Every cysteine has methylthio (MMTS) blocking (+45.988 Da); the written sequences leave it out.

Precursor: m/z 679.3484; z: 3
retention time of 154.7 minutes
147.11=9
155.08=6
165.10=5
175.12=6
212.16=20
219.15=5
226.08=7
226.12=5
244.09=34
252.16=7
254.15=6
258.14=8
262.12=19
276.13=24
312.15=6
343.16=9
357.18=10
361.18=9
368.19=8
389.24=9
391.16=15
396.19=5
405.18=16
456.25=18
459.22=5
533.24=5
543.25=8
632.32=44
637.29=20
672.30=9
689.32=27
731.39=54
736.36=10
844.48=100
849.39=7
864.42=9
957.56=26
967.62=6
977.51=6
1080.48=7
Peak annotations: y1 +K = 147.11 | y3 +IE = 389.24 | y5 +NE = 632.32 | y6 +V = 731.39 | y7 +L = 844.48 | y8 +I = 957.56 | b2 +FQ = 276.13 | b3 +E = 405.18 | b4 +Q = 533.24 | b6 +GV = 689.32 | y2-H2O = 258.14 | b6-NH3 = 672.30 | NE-H2O internal = 226.08 | NE internal = 244.09 | FN internal = 262.12 | VNE internal = 343.16 | NEI internal = 357.18 | VFN internal = 361.18 | FNE internal = 391.16 | LVNE internal = 456.25
Interpretation: FQEQGVFNEILVNEIEK
Match confidence: 99%
Modified residues: none
Formula: C92H142N22O30
Theoretical neutral mass: 2035.0262 Da
Intensity explained: 74%
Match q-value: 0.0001
Protein's organism: Saccharomyces cerevisiae
Residues whose order the peaks leave open: F1-Q2, G5-V6, F7-E9, N13-E14, I15-E16

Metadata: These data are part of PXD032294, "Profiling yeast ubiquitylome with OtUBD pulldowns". Source organism: Saccharomyces cerevisiae. Sample conditions: material: whole cell lysate, affinity pulldown eluate; medium: YPD; time: mid-exponential phase. The digestion used trypsin. Instrument | Q Exactive.